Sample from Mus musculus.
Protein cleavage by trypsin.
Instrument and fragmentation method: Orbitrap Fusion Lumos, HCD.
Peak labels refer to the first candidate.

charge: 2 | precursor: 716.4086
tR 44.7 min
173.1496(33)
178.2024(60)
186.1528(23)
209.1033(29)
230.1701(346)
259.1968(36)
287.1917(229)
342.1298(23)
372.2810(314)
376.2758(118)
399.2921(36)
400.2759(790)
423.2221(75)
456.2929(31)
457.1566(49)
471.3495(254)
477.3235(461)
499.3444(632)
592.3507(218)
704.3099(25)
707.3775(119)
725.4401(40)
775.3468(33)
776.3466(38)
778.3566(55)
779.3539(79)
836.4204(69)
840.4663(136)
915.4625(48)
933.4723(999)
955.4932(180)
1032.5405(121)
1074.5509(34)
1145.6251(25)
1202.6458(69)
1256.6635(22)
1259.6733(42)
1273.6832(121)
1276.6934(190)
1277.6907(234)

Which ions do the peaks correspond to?
y1 376.2758, y2 477.3235, y3 592.3507, y4 707.3775, y5 836.4204, y6 933.4723, y7 1032.5405, y8 1145.6251, b1 287.1917, b2 400.2759, b3 499.3444, b5 725.4401, b6 840.4663, b7 955.4932, y6-18 915.4625, a1 259.1968, a2 372.2810, a3 471.3495, internal PED 342.1298, internal PEDD 457.1566, cleaved tag 230.1701

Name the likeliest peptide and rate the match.
(tmt)-GLVPEDDTK(tmt) [high]

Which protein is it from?
Splicing factor 3A subunit 1 (Sf3a1, Q8K4Z5), residues 532 to 540.

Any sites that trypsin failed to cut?
Missed cleavages: none.

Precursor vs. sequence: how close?
The calculated value is m/z 716.4084, and the resulting error is +0.3 ppm.